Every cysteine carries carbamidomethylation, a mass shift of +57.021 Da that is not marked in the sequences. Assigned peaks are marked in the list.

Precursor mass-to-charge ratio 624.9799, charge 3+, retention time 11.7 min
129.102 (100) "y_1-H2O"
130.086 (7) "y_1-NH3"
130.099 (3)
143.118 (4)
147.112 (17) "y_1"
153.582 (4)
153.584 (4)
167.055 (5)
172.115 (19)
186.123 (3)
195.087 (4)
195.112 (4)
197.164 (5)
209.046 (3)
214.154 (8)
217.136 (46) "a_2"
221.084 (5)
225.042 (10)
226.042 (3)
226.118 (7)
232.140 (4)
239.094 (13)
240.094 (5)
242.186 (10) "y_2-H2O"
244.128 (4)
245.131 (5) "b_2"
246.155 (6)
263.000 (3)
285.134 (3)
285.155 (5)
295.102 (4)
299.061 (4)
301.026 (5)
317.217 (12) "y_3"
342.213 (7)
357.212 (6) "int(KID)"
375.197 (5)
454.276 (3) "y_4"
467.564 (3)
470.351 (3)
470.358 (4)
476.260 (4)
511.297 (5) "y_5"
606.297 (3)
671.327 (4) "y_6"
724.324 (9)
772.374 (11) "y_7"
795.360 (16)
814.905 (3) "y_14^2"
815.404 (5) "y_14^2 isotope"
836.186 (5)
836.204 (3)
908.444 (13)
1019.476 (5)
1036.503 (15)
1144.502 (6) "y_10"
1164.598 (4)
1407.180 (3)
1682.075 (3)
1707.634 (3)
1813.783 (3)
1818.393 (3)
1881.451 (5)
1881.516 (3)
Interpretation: MLKIDKDEQTCGHGLK [secure, 99%]
Mods: only the fixed ones
Formula: C78H133N23O26S2
Monoisotopic mass: 1871.9234 Da
Precursor mass error: -2.9 ppm
Backbone bonds with an ion: 8 of 15
Precursor neutral mass: 1871.918 Da

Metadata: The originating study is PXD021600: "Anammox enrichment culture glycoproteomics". Species in the dataset: Candidatus Kuenenia stuttgartensis and Candidatus Brocadia sapporoensis. Recorded for this sample: material: enrichment culture biomass. Digested with trypsin. Measured on Q Exactive (HCD).